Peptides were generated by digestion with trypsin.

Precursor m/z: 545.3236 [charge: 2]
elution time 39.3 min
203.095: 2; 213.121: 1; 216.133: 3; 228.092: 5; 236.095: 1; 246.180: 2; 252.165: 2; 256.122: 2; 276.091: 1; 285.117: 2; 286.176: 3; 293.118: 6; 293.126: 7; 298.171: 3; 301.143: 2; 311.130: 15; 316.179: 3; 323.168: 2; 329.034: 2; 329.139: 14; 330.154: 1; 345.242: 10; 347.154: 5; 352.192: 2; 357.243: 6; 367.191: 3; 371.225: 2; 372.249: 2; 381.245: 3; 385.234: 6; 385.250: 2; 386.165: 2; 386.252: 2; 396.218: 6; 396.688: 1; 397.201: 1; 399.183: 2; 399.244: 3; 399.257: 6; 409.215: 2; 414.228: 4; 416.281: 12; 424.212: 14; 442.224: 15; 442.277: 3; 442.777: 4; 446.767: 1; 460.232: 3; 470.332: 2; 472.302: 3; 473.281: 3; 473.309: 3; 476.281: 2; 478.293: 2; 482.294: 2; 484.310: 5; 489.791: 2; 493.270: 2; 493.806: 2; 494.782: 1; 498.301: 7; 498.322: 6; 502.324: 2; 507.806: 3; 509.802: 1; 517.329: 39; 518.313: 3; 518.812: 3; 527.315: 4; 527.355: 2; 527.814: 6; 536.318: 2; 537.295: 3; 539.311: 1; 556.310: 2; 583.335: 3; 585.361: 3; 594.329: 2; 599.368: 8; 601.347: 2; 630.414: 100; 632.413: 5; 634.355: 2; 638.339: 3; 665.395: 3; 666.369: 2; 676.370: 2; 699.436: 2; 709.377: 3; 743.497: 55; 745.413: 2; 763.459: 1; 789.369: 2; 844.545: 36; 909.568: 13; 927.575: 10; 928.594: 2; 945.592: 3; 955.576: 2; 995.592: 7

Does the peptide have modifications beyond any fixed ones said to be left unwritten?
The answer is no.

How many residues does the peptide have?
The peptide is 11 residues long.

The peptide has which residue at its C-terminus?
The residue is lysine (K).

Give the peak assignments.
y(2) 246.180
y(3) 345.242
y(4) 416.281
y(5) 517.329
y(6) 630.414
y(7) 743.497
y(7)^2 372.249
y(8) 844.545
y(9) 945.592
b(4) 347.154
b(5) 460.232
b(8) 745.413
y(4)-17 399.257
y(9)-18 927.575
y(10)-18^2 507.806
b(3)-18 228.092
b(4)-18 329.139
b(5)-18 442.224
prec-18^2 536.318
LTA internal 286.176
TAVV internal 371.225

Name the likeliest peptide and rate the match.
GSTTILTAVVK, probability 0.99

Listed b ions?
b4, b5 and b8.

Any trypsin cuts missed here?
There are none.

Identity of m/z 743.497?
The signal at m/z 743.497 is annotated y(7): the last 7 residues (ILTAVVK), charge 1+.